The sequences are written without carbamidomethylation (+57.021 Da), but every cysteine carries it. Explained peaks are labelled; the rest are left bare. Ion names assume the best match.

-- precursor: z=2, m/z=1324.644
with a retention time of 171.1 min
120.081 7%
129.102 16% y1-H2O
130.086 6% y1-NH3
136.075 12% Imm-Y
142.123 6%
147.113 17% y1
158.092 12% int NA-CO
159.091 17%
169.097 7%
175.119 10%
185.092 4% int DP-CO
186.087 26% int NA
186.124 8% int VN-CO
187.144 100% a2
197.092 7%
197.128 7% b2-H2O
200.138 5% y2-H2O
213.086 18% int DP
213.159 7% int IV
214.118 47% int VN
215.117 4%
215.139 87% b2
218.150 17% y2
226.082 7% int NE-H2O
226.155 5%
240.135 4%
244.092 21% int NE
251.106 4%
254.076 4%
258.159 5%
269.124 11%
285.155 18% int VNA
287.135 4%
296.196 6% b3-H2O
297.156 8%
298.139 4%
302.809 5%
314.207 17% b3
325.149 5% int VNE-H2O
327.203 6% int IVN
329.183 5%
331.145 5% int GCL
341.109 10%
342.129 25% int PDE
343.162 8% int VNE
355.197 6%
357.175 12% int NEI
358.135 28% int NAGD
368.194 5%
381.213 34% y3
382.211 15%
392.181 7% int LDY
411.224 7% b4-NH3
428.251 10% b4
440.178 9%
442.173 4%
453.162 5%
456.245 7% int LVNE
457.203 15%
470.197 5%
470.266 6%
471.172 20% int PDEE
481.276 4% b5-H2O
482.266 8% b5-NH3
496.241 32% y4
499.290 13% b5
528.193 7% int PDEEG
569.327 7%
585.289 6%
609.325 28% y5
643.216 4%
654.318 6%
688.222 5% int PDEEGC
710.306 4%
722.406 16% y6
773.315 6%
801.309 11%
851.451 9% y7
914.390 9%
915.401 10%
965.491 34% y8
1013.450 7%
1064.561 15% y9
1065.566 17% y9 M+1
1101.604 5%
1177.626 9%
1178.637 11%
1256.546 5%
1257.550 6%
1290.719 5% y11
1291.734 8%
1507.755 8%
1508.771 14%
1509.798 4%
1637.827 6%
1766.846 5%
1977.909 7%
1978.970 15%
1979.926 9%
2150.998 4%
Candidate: TIVNAGDPDEEGCLLVNEILDYAK, secure
Mods: only the fixed ones; Cleavages seen: 14 of 23; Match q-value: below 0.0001; Protein: DNA topoisomerase (traE, B1VJ64); Species: Proteus mirabilis; Neutral mass: 2647.273 Da

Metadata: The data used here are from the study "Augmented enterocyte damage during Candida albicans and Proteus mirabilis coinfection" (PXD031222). The study covers Candida albicans and Proteus mirabilis HI4320. Conditions of this sample: strain: HI4320; medium: KBM cell culture medium; treatment: none (unconditioned medium); time: 5 h. Peptides were generated by digestion with trypsin. Run on Q Exactive HF.